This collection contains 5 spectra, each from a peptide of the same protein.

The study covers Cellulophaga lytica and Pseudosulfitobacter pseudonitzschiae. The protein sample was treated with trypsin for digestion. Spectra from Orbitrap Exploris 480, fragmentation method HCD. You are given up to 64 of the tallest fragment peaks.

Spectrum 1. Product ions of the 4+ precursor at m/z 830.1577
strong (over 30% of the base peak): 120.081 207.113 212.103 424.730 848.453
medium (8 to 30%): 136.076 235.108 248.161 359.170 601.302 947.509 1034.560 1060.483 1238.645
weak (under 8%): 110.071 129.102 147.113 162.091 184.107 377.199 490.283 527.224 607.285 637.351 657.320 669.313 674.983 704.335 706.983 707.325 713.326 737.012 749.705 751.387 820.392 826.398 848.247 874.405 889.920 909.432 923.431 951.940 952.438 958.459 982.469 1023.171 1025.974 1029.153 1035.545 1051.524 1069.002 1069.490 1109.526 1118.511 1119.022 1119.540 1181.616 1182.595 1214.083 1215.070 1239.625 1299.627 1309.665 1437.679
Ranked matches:
  FSPNFGAGIYYHTDKFYAGFSVPNFLETK - high, 99%
Assigned peaks: y7 at 848.453, immonium F at 120.081, y7++ at 424.730, internal PN at 212.103, a2 at 207.113, y9 at 1034.560, b2 at 235.108, internal PNF at 359.170, immonium Y at 136.076, y11 at 1238.645, b19-NH3++ at 1060.483, y2 at 248.161, y8 at 947.509, y6 at 751.387, internal PN-CO at 184.107, y1-H2O at 129.102, y4 at 490.283, b16++ at 923.431, y5 at 637.351, immonium H at 110.071, b13-H2O at 1437.679, y3 at 377.199, y1 at 147.113, y12 at 1309.665, b19++ at 1069.002, y10 at 1181.616, b12-NH3++ at 669.313, y20++ at 1214.083, b9-NH3 at 874.405

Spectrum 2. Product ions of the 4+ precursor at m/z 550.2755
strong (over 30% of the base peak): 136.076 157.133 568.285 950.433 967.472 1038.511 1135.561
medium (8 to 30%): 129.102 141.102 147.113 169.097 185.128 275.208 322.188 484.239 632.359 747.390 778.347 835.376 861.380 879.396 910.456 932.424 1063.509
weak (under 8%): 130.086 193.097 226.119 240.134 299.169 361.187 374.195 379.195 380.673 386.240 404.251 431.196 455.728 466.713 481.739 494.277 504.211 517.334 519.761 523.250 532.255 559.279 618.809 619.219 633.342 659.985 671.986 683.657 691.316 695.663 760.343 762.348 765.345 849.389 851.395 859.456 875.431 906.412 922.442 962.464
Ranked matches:
  LANYRQESTPAGYDDIEKK - high, 99%
Assigned peaks: y10++ at 568.285, y8 at 967.472, a2 at 157.133, y10 at 1135.561, immonium Y at 136.076, y9 at 1038.511, y8-NH3 at 950.433, y6 at 747.390, b2 at 185.128, y1-H2O at 129.102, y5 at 632.359, y2 at 275.208, y7 at 910.456, internal PA at 169.097, y8++ at 484.239, internal PA-CO at 141.102, b9 at 1063.509, y1 at 147.113, y4 at 517.334, y10+++ at 379.195, y3 at 404.251, y9++ at 519.761, internal PAG at 226.119, y10-H2O++ at 559.279, y11++ at 618.809, y18+++ at 695.663, y17+++ at 671.986, b9-H2O++ at 523.250, y3-H2O at 386.240, b9++ at 532.255, b7 at 875.431, internal PAGYD at 504.211, y7++ at 455.728, b3 at 299.169, y1-NH3 at 130.086, b8++ at 481.739, y6++ at 374.195, b8 at 962.464

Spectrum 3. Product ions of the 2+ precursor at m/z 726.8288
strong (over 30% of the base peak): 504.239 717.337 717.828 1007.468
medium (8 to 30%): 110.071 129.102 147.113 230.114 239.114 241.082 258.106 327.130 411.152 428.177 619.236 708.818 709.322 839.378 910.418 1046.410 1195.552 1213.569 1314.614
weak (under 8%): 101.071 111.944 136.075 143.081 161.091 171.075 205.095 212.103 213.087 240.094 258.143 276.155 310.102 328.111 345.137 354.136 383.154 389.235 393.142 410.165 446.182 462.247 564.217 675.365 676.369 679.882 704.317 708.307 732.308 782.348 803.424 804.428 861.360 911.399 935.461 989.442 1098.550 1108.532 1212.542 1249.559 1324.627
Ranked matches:
  QESTPAGYDDIEK - high, 99%
Assigned peaks: y9 at 1007.468, p-H2O++ at 717.828, y9++ at 504.239, y11 at 1195.552, y7 at 839.378, b2 at 258.106, y8 at 910.418, a2 at 230.114, b4-H2O at 428.177, y1-H2O at 129.102, b10-H2O at 1046.410, b2-NH3 at 241.082, y1 at 147.113, internal PAGYDD at 619.236, b3-H2O at 327.130, y10 at 1108.532, y2 at 276.155, a1 at 101.071, b2-H2O at 240.094, b3-NH3 at 328.111, y9-H2O at 989.442, b3 at 345.137, y2-H2O at 258.143, y3 at 389.235, y6 at 782.348, immonium Y at 136.075, b4 at 446.182

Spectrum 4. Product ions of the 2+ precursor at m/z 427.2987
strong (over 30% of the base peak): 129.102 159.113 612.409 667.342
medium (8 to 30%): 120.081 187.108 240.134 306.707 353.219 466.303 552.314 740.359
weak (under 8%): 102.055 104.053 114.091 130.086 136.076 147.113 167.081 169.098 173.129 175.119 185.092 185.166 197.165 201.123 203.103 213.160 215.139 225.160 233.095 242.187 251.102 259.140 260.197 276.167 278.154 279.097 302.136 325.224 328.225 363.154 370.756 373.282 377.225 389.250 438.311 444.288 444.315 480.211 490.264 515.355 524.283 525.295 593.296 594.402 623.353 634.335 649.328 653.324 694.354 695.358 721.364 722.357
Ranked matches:
  LKPAALIK - high, 99%
Assigned peaks: y1-H2O at 129.102, y6 at 612.409, internal PAAL at 353.219, internal PAALI at 466.303, internal PAA at 240.134, y6++ at 306.707, b2 at 242.187, y1 at 147.113, y7++ at 370.756, y2 at 260.197, y1-NH3 at 130.086, y5 at 515.355, y4 at 444.315, y3 at 373.282, b2-NH3 at 225.160, b6 at 594.402

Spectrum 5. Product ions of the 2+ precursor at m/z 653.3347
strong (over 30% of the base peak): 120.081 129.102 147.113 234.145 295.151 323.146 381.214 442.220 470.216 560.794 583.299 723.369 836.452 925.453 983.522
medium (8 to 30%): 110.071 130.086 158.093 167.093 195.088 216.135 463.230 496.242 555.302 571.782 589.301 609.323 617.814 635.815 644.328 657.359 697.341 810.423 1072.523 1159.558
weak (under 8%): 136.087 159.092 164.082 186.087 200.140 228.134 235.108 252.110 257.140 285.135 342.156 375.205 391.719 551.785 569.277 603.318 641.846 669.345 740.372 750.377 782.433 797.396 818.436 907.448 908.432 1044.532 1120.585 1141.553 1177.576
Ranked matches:
  AGGHFLNLDFSK - high, 99%
Assigned peaks: y8 at 983.522, y7 at 836.452, b9 at 925.453, b4 at 323.146, y2 at 234.145, a4 at 295.151, y3 at 381.214, y9++ at 560.794, b5 at 470.216, y6 at 723.369, a5 at 442.220, immonium F at 120.081, y1-H2O at 129.102, y1 at 147.113, b6 at 583.299, immonium H at 110.071, y4 at 496.242, y11++ at 617.814, p-H2O++ at 644.328, y5 at 609.323, b7 at 697.341, b8 at 810.423, b10 at 1072.523, y1-NH3 at 130.086, y10++ at 589.301, y2-H2O at 216.135, b9++ at 463.230, b11 at 1159.558, a6 at 555.302, internal GH at 195.088, a3 at 158.093, internal GH-CO at 167.093, internal FS at 235.108, b9-NH3 at 908.432, internal LN at 228.134, internal HF at 285.135, internal GHF at 342.156, internal LN-CO at 200.140, b3 at 186.087, a10 at 1044.532, b11-H2O at 1141.553, a7 at 669.345, internal GGH at 252.110, internal HF-CO at 257.140, internal FLN at 375.205, a8 at 782.433, y7-H2O at 818.436, y9 at 1120.585, b9-H2O at 907.448, y9-H2O++ at 551.785

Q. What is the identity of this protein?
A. Putative membrane protein (Celly_0086, F0RFW1, Cellulophaga lytica).

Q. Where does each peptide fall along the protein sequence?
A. AGGHFLNLDFSK (122-133), LANYRQESTPAGYDDIEKK (134-152), QESTPAGYDDIEK (139-151), FSPNFGAGIYYHTDKFYAGFSVPNFLETK (153-181), LKPAALIK (217-224).

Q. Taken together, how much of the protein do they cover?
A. Coverage 22% (68/313 residues).